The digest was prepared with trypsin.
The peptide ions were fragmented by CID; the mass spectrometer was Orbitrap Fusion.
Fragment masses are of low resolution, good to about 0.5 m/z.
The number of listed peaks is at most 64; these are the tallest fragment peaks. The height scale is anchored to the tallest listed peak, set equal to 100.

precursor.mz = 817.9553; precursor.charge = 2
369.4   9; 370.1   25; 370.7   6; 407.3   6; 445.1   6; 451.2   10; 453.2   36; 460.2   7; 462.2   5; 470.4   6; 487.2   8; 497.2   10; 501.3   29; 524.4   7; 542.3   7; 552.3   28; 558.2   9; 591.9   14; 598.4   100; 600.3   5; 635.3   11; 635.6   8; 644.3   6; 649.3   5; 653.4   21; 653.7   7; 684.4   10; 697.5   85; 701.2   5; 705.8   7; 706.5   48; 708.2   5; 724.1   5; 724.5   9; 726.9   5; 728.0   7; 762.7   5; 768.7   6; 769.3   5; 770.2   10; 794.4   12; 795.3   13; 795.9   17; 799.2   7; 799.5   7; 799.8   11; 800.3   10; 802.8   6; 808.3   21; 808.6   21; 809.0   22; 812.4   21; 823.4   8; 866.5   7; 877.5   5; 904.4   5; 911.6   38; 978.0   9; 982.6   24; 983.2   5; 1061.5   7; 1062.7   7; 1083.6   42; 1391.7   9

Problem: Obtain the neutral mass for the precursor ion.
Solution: 1633.896 Da, i.e. (m/z − 1.00728) × 2.

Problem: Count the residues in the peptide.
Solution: It has 15 residues.

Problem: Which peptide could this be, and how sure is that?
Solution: [Gln->pyro-Glu]-QLLDVTAVDVPTRPK (99%)

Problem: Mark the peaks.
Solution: 453.2 b4, 501.3 y4, 524.4 a5, 542.3 y10++, 552.3 b5, 591.9 y11++, 598.4 y5, 635.3 b6-H2O, 653.4 b6, 697.5 y6, 705.8 y13++, 724.5 b7, 762.7 y14++, 809.0 precursor-H2O++, 812.4 y7, 823.4 b8, 911.6 y8, 982.6 y9, 1083.6 y10, 1391.7 b13